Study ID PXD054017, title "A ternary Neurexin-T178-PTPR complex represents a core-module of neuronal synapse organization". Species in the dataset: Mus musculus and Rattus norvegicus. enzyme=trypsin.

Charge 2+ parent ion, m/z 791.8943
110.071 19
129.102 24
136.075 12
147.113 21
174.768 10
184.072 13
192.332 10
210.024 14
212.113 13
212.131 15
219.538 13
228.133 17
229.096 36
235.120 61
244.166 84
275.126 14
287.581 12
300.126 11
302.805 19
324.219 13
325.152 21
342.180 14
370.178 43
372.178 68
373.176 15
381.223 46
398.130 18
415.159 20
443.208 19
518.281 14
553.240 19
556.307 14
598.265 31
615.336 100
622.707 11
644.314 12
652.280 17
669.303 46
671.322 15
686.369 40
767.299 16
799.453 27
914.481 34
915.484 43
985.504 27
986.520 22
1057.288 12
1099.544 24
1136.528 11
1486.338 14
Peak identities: Imm-H at 110.071, y1-H2O at 129.102, y1 at 147.113, internal-LN at 228.133, internal-PH at 235.120, y2 at 244.166, internal-HH at 275.126, a3 at 342.180, b3 at 370.178, internal-PHH at 372.178, y3 at 381.223, internal-NNAD at 415.159, y4 at 518.281, b5 at 598.265, y5 at 615.336, b6-NH3 at 652.280, b6 at 669.303, y6 at 686.369, b7-NH3 at 767.299, y7 at 799.453, y8 at 914.481, y9 at 985.504, y10 at 1099.544
Proposed peptide: C(+39.99)LLNNADLAPHHPK
Estimated confidence: 70%